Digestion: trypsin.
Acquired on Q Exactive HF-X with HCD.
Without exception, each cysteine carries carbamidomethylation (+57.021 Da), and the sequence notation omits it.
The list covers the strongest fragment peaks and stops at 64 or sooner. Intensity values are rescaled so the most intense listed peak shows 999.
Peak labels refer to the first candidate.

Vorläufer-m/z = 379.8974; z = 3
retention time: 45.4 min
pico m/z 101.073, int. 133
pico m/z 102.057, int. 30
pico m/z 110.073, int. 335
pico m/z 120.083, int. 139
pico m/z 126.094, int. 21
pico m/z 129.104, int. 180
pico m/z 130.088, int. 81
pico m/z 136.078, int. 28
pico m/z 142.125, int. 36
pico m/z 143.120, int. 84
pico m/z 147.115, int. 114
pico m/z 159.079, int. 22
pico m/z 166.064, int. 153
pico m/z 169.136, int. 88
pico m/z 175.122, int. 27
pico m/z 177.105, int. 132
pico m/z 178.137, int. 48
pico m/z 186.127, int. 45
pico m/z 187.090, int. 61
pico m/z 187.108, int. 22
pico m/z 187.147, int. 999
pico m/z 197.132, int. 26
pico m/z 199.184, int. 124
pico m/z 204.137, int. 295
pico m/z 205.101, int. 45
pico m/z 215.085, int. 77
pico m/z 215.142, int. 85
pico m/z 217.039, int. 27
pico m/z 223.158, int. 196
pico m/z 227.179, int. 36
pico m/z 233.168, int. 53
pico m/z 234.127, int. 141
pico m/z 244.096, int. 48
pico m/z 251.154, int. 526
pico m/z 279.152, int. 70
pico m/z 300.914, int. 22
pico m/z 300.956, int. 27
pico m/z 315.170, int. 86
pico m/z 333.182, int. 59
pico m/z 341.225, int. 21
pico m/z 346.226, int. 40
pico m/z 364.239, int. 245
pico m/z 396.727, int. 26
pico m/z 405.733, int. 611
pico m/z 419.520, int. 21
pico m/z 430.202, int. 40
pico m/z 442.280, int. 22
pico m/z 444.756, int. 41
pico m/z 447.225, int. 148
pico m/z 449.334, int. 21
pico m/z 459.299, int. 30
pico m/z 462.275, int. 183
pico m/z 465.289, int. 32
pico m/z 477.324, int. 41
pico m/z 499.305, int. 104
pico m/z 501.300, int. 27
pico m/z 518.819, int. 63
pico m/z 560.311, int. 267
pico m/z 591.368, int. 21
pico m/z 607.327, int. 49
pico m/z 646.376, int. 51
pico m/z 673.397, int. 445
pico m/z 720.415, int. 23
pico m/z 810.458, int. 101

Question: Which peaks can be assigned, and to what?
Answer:
102.06: E immonium
110.07: H immonium
129.10: y1-18
130.09: y1-17
147.12: y1
186.13: y2-18
187.11: y2-17
187.15: a2
197.13: b2-18
199.18: int. LL-28
204.14: y2
215.14: b2
223.16: int. LH-28
227.18: int. LL
244.10: int. NE
251.15: int. LH
315.17: y3-18
333.18: y3
341.23: int. LLN
364.24: int. LLH
396.73: y7-18^2+
405.73: y7^2+
430.20: y4-17
447.23: y4
462.28: y8^2+
465.29: b4
477.32: int. LLHL
518.82: y9^2+
560.31: y5
673.40: y6
810.46: y7

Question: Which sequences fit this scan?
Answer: TLLHLLNEGK - very strong

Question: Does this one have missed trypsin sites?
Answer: Zero missed sites.

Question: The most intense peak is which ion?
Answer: m/z 187.147 = a2; the first 2 residues (TL), charge 1+, minus CO.

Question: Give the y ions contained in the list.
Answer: y1, y2, y3, y4, y5, y6, y7, y8 and y9.